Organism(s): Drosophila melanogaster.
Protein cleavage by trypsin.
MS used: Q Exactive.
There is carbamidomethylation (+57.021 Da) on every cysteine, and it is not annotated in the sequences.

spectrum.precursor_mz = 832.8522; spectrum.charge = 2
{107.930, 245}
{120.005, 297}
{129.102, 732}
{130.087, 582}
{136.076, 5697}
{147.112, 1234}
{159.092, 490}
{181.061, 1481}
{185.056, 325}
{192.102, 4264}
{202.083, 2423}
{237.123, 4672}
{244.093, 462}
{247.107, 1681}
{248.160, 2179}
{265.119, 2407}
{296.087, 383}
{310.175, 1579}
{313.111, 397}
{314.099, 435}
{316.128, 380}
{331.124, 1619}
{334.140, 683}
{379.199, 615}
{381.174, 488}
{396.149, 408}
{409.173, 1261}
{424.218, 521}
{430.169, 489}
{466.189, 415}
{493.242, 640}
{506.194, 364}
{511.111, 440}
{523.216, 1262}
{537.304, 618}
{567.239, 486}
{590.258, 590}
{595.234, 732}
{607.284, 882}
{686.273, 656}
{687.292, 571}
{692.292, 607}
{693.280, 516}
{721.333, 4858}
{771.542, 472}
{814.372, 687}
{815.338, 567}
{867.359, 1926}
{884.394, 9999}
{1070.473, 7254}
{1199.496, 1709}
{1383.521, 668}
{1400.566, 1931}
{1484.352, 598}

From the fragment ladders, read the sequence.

In neutral form, the 2+ precursor at m/z 832.8522 has a mass of 1663.690 Da.

The y series is read from the C-terminus and starts from water plus a proton (19.018):
y1 147.112: +128.094 = K
y2 248.160: +101.048 = T
y3 379.199: +131.039 = M
y4 493.242: +114.043 = N
y5 607.284: +114.042 = N
y6 721.333: +114.049 = N
y7 884.394: +163.061 = Y
y8 1070.473: +186.079 = W
y9 1199.496: +129.023 = E
y11 1400.566: +201.070 = a mass that would fit N + S
Last y -> MH+ (whole peptide): 264.13 = a gap that this step does not resolve

In the b series, reading runs from the N-terminus and begins at a proton (1.007):
b2 265.119: +264.112 = a mass that would fit T + Y
b4 466.189: +201.070 = a mass that would fit N + S
b5 595.234: +129.045 = E

Partial sequence: [264.112][201.070]EWYNNNMTK.

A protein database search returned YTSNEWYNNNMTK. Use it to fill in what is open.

The gap of 264.112 is YT, calculated 264.111.
The gap of 201.070 is SN, calculated 201.075.
The whole peptide comes to 1663.694 Da, against 1663.690 measured.

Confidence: 99%
Peak identities: 129.102 (y1-H2O), 130.087 (y1-NH3), 136.076 (immonium Y), 147.112 (y1), 159.092 (immonium W), 202.083 (int. SN), 237.123 (a2), 244.093 (int. NE), 247.107 (b2-H2O), 248.160 (y2), 265.119 (b2), 313.111 (int. SNE-H2O), 316.128 (int. EW), 331.124 (int. SNE), 334.140 (b3-H2O), 379.199 (y3), 430.169 (int. NEW), 466.189 (b4), 493.242 (y4), 506.194 (int. YNNN), 567.239 (a5), 590.258 (y5-NH3), 595.234 (b5), 607.284 (y5), 692.292 (y11-NH3++), 721.333 (y6), 867.359 (y7-NH3), 884.394 (y7), 1070.473 (y8), 1199.496 (y9), 1400.566 (y11)